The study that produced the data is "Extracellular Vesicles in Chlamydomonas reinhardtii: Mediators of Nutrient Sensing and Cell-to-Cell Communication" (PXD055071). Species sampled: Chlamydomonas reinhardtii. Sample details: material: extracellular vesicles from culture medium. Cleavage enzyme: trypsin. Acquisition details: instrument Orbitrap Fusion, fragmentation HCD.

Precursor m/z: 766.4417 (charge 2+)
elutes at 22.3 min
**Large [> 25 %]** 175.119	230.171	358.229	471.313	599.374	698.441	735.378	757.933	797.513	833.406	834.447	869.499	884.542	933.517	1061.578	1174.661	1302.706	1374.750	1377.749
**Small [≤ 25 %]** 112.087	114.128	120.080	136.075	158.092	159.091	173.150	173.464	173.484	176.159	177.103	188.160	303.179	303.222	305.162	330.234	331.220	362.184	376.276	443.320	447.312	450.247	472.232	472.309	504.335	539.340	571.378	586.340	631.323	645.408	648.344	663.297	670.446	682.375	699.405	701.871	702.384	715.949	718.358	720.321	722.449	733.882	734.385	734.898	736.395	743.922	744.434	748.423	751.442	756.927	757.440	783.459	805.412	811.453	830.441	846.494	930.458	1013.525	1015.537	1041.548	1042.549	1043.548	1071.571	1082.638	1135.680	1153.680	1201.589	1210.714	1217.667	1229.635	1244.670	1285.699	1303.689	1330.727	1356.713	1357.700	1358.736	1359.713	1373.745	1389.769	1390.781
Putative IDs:
1. (tmt)-QIQVVSPTAGFR	near certain
Modified residues: a TMT 6/10/11-plex tag on the N-terminus | Mass error: -2.1 ppm | Cleavages seen: 10 of 11 | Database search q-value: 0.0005 | Protein: 4-hydroxy-4-methyl-2-oxoglutarate aldolase (CHLRE_13g578150v5, A0A2K3D0A3) | Protein positions: 35-46 | Observed mass: 1530.869 Da | Order not shown by the fragments: P7-T8
Peak assignments:
  358.23 b1+
  1061.58 y10+
  1174.66 y11+
  230.17 cleaved tag
  599.37 b3+
  757.93 prec-NH3++
  834.45 y8+
  797.51 b5+
  884.54 b6+
  698.44 b4+
  175.12 y1+
  735.38 y7+
  933.52 y9+
  471.31 b2+
  757.44 prec-H2O++
  330.23 a1+
  648.34 y6+
  443.32 a2+
  1153.68 b9+
  718.36 y7-NH3+
  1210.71 b10+
  631.32 y6-NH3+
  158.09 y1-NH3+
  1082.64 b8+
  120.08 immonium F
  670.45 a4+
  362.18 y3-NH3+
  571.38 a3+
  305.16 y2-NH3+
  1135.68 b9-H2O+
  450.25 y4+
  112.09 immonium R-NH3
Probably co-isolated: (tmt)-TC(cam)GDGIPIWQR, charge 2, m/z 766.40; its peaks: y2+ 303.18, b4+ 663.30, b5+ 720.32, b6+ 833.41, y7+ 869.50, b7+ 930.46, y9+ 1041.55, b8+ 1043.55